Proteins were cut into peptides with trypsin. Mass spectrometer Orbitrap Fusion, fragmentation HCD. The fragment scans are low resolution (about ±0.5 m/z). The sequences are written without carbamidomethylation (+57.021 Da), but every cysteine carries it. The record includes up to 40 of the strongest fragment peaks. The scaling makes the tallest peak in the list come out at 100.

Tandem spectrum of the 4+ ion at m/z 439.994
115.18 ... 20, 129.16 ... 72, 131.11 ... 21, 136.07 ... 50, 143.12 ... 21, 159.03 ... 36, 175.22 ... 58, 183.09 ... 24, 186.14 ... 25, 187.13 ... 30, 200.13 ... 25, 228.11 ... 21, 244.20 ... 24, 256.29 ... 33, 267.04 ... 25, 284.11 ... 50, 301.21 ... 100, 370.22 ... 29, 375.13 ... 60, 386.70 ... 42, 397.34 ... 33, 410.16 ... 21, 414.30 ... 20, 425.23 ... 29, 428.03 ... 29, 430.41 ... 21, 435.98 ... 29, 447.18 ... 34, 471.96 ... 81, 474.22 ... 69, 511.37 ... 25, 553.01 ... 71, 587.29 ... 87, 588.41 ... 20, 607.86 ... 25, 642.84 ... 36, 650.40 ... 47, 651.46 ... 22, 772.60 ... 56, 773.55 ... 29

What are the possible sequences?
TGADKAAAEAVGKLVAER
Probability: 99%

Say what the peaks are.
175.22 (y1), 375.13 (y3), 474.22 (y4), 587.29 (y5), 772.60 (y7), 386.70 (y7 2+), 471.96 (y9 2+), 159.03 (b2), 131.11 (a2), 642.84 (y13 2+ or b14 2+), 588.41 (y5 iso1), 773.55 (y7 iso1)

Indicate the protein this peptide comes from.
Large ribosomal subunit protein uL18 (rplR, A9W4S4), residues 67 to 84.

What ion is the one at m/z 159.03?
Identity of m/z 159.03: b2 - the first 2 residues (TG), charge 1+.